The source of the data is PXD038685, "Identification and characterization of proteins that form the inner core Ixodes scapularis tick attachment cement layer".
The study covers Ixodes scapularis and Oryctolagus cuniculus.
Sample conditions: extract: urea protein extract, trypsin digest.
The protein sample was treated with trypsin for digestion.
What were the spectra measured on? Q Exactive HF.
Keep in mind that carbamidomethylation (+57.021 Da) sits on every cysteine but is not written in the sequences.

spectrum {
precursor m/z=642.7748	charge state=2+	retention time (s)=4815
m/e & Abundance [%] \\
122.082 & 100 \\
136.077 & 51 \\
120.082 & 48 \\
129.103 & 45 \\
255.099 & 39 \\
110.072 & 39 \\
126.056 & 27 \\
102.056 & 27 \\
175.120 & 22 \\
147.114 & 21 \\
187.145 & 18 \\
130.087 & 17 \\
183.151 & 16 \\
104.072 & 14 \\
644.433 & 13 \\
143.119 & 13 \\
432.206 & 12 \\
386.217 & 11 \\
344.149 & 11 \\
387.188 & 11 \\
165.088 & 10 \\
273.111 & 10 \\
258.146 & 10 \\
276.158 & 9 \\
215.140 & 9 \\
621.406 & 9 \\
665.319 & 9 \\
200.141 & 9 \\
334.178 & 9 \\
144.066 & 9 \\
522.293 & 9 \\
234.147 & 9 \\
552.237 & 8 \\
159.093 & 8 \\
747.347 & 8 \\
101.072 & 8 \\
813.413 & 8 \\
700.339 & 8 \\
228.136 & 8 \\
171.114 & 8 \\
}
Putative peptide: (ac)-TEAEM(ox)LM(ox)EEK - high
Modified residues: acetylation on the N-terminus, oxidation on M5 and oxidation on M7 | Calculated monoisotopic mass: 1283.5261 Da | Explained intensity: 31% | Cleavages seen: 7 of 9 | Measured neutral mass: 1283.535 Da | Residues the ladder does not order: E4-M5, M7-E8
Peak annotations:
y1 +K 147.114
y2 +E 276.158
y4 +M(ox)E 552.237
y5 +L 665.319
b1 +(ac)-T 144.066
b2 +E 273.111
b3 +A 344.149
y1-H2O 129.103
y1-NH3 130.087
y2-H2O 258.146
y3-H2O 387.188
b2-H2O 255.099
imm E 102.056